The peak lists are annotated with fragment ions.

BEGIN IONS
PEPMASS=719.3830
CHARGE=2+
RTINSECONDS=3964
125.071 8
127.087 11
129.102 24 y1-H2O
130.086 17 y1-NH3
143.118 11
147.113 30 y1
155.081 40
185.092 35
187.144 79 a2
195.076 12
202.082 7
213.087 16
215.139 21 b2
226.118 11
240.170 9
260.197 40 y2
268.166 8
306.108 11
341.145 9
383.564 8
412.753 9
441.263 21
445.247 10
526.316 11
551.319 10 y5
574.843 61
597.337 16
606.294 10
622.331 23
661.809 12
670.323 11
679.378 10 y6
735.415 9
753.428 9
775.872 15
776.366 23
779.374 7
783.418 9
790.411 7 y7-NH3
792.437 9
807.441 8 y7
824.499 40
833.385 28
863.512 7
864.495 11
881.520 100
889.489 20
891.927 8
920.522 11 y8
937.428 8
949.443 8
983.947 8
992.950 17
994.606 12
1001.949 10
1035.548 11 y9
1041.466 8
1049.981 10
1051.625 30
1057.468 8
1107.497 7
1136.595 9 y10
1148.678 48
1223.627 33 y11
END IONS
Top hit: TLSTDLQQGYALK
Assignment confidence: 99%
Mass error: +0.2 ppm; Explained intensity: 27%; Cleavages seen: 9 of 12; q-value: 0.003; Precursor neutral mass: 1436.751 Da; Residues whose order the peaks leave open: T1-L2, G9-A11

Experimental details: The peptides come from proteins digested with trypsin. Instrument: Orbitrap Exploris 480; fragmentation: HCD.